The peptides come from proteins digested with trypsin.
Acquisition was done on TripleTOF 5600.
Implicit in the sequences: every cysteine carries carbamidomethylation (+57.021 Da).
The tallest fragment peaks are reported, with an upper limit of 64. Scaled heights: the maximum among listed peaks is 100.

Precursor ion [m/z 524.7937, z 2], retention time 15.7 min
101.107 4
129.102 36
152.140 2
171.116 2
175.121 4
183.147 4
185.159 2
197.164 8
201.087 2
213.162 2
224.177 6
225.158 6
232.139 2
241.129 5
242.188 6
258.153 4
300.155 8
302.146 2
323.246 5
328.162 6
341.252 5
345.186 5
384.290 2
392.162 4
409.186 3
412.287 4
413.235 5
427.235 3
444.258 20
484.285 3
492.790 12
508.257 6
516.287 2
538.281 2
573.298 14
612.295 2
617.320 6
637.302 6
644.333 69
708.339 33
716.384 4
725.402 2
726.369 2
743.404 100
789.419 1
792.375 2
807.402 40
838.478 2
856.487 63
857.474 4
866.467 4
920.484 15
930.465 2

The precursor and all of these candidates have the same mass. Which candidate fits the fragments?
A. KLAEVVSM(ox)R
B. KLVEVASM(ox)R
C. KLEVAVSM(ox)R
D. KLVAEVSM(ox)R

The answer is D. Counting the matched b and y ions gives 6 for A, 7 for B, 6 for C and 10 for D.

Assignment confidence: 99%
Labelled peaks: y7-CH4SO (743.404); y8-CH4SO (856.487); y7 (807.402); y6 (708.339); y4-CH4SO (444.258); y8 (920.484); y5-CH4SO (573.298); int(VAE) (300.155); b2-NH3 (225.158); y4 (508.257); b2-H2O (224.177); y5 (637.302); b2 (242.188); b3-H2O (323.246); y3-CH4SO (345.186); b3 (341.252); y1 (175.121); b4 (412.287); y3-NH3 (392.162); a1 (101.107); y3 (409.186); p-NH3^2 (516.287)